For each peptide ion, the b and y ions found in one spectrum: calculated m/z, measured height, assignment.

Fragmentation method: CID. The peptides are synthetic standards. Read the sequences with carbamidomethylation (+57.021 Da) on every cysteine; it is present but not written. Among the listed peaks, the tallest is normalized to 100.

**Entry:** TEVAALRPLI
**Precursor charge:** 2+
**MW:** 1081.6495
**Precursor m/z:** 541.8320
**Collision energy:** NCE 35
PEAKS
981.609, 1% "y9"
951.562, 6% "b9"
852.567, 67% "y8"
838.478, 1% "b8"
753.498, 69% "y7"
741.425, 100% "b7"
682.461, 47% "y6"
611.424, 60% "y5"
585.324, 26% "b6"
498.340, 64% "y4"
491.308, 1% "y9(2+)"
476.285, 28% "b9(2+)"
472.240, 22% "b5"
426.787, 19% "y8(2+)"
419.743, 3% "b8(2+)"
401.203, 19% "b4"
377.253, 1% "y7(2+)"
371.216, 1% "b7(2+)"
342.239, 60% "y3"
341.734, 1% "y6(2+)"
330.166, 29% "b3"
245.186, 2% "y2"
231.098, 41% "b2"

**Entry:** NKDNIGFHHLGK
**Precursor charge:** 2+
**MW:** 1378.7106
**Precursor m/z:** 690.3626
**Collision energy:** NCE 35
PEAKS
1265.675, 1% "y11"
1233.612, 22% "b11"
1176.591, 39% "b10"
1137.580, 65% "y10"
1063.507, 28% "b9"
1022.553, 75% "y9"
926.448, 44% "b8"
908.510, 19% "y8"
795.426, 100% "y7"
789.389, 25% "b7"
738.405, 13% "y6"
642.321, 15% "b6"
633.341, 39% "y11(2+)"
617.310, 78% "b11(2+)"
591.336, 43% "y5"
588.799, 63% "b10(2+)"
585.299, 44% "b5"
569.294, 29% "y10(2+)"
532.257, 41% "b9(2+)"
511.780, 5% "y9(2+)"
472.215, 12% "b4"
454.277, 31% "y4"
358.172, 25% "b3"
317.218, 17% "y3"
243.145, 17% "b2"
204.134, 8% "y2"

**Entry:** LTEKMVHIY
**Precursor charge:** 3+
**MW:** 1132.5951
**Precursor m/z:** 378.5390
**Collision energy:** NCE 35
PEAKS
839.444, 1% "b7"
790.428, 1% "y6"
702.385, 1% "b6"
662.333, 1% "y5"
603.317, 1% "b5"
531.293, 3% "y4"
510.763, 100% "y8(2+)"
476.768, 10% "b8(2+)"
472.277, 1% "b4"
460.239, 29% "y7(2+)"
432.224, 2% "y3"
420.226, 16% "b7(2+)"
395.718, 1% "y6(2+)"
344.182, 2% "b3"
331.670, 3% "y5(2+)"
302.162, 1% "b5(2+)"
295.165, 5% "y2"
266.150, 1% "y4(2+)"
236.642, 1% "b4(2+)"
215.139, 9% "b2"
182.081, 12% "y1"

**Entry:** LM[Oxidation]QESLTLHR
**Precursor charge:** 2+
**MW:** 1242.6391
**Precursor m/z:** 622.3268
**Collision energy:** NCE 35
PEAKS
1130.562, 1% "y9"
1069.535, 17% "b9"
983.527, 100% "y8"
932.476, 5% "b8"
855.468, 41% "y7"
819.392, 4% "b7"
726.426, 61% "y6"
718.344, 5% "b6"
639.394, 24% "y5"
605.260, 10% "b5"
565.785, 54% "y9(2+)"
535.271, 2% "b9(2+)"
526.310, 51% "y4"
518.228, 14% "b4"
492.267, 21% "y8(2+)"
428.238, 1% "y7(2+)"
425.262, 30% "y3"
389.185, 8% "b3"
320.200, 1% "y5(2+)"
312.178, 26% "y2"
261.127, 16% "b2"
175.119, 2% "y1"

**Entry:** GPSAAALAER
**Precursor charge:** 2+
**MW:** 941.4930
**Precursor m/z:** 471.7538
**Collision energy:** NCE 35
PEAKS
885.479, 1% "y9"
788.426, 30% "y8"
768.389, 6% "b9"
701.394, 25% "y7"
639.346, 15% "b8"
630.357, 97% "y6"
568.309, 27% "b7"
559.320, 100% "y5"
488.283, 61% "y4"
455.225, 25% "b6"
443.243, 7% "y9(2+)"
394.717, 5% "y8(2+)"
384.188, 27% "b5"
375.199, 59% "y3"
351.201, 1% "y7(2+)"
315.682, 3% "y6(2+)"
313.151, 15% "b4"
304.162, 22% "y2"
280.164, 1% "y5(2+)"
242.114, 8% "b3"
175.119, 6% "y1"
155.081, 5% "b2"

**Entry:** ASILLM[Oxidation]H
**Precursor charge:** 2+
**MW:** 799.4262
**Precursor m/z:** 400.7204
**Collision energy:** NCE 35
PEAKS
729.396, 3% "y6"
645.364, 2% "b6"
642.364, 46% "y5"
529.280, 100% "y4"
498.329, 6% "b5"
416.196, 64% "y3"
385.245, 28% "b4"
365.202, 11% "y6(2+)"
321.686, 66% "y5(2+)"
303.112, 14% "y2"
272.160, 16% "b3"
265.144, 1% "y4(2+)"
159.076, 11% "b2"
156.077, 5% "y1"

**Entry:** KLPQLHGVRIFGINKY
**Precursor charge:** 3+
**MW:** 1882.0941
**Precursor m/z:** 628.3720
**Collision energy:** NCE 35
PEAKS
1459.890, 1% "b13"
1416.811, 1% "y12"
1346.806, 1% "b12"
1303.727, 1% "y11"
1289.784, 1% "b11"
1166.668, 1% "y10"
1142.716, 1% "b10"
1109.647, 1% "y9"
1029.632, 1% "b9"
1010.578, 1% "y8"
878.007, 17% "y15(2+)"
873.531, 1% "b8"
854.477, 1% "y7"
851.517, 12% "b15(2+)"
821.465, 100% "y14(2+)"
787.470, 21% "b14(2+)"
774.462, 1% "b7"
772.938, 1% "y13(2+)"
741.393, 1% "y6"
730.448, 16% "b13(2+)"
717.441, 2% "b6"
708.909, 4% "y12(2+)"
673.906, 2% "b12(2+)"
652.367, 12% "y11(2+)"
645.396, 2% "b11(2+)"
594.325, 2% "y5"
583.838, 3% "y10(2+)"
580.382, 3% "b5"
571.861, 2% "b10(2+)"
555.327, 1% "y9(2+)"
537.303, 4% "y4"
515.319, 2% "b9(2+)"
467.298, 1% "b4"
424.219, 2% "y3"
387.735, 1% "b7(2+)"
371.200, 1% "y6(2+)"
359.224, 1% "b6(2+)"
339.239, 1% "b3"
310.176, 1% "y2"
290.694, 1% "b5(2+)"
269.155, 1% "y4(2+)"
242.186, 3% "b2"
234.152, 1% "b4(2+)"
182.081, 1% "y1"

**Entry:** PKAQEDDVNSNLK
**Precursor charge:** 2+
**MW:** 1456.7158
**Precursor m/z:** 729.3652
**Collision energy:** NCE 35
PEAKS
1360.670, 1% "y12"
1311.618, 12% "b12"
1232.575, 100% "y11"
1198.533, 11% "b11"
1161.538, 22% "y10"
1084.491, 6% "b10"
1033.480, 33% "y9"
997.458, 12% "b9"
904.437, 34% "y8"
883.416, 16% "b8"
789.410, 34% "y7"
784.347, 24% "b7"
680.839, 38% "y12(2+)"
674.383, 32% "y6"
669.320, 25% "b6"
656.312, 9% "b12(2+)"
616.791, 2% "y11(2+)"
599.770, 8% "b11(2+)"
581.273, 1% "y10(2+)"
575.315, 16% "y5"
554.293, 11% "b5"
517.243, 1% "y9(2+)"
499.233, 1% "b9(2+)"
461.272, 8% "y4"
442.211, 1% "b8(2+)"
425.251, 4% "b4"
395.209, 1% "y7(2+)"
392.677, 1% "b7(2+)"
374.240, 3% "y3"
335.164, 1% "b6(2+)"
297.192, 7% "b3"
260.197, 2% "y2"
226.155, 11% "b2"

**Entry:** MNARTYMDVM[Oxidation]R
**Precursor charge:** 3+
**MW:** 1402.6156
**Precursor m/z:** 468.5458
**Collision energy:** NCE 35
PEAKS
983.407, 1% "b8"
931.401, 1% "y7"
868.380, 2% "b7"
830.354, 1% "y6"
737.340, 7% "b6"
667.290, 12% "y5"
636.795, 100% "y10(2+)"
615.259, 3% "b10(2+)"
579.773, 64% "y9(2+)"
574.277, 2% "b5"
544.255, 6% "y8(2+)"
541.742, 2% "b9(2+)"
536.250, 25% "y4"
492.207, 6% "b8(2+)"
473.229, 1% "b4"
434.694, 6% "b7(2+)"
421.223, 9% "y3"
415.680, 2% "y6(2+)"
369.174, 5% "b6(2+)"
334.149, 6% "y5(2+)"
322.154, 6% "y2"
317.128, 1% "b3"
287.642, 1% "b5(2+)"
268.628, 2% "y4(2+)"
246.091, 6% "b2"
237.118, 1% "b4(2+)"
211.115, 1% "y3(2+)"
175.119, 2% "y1"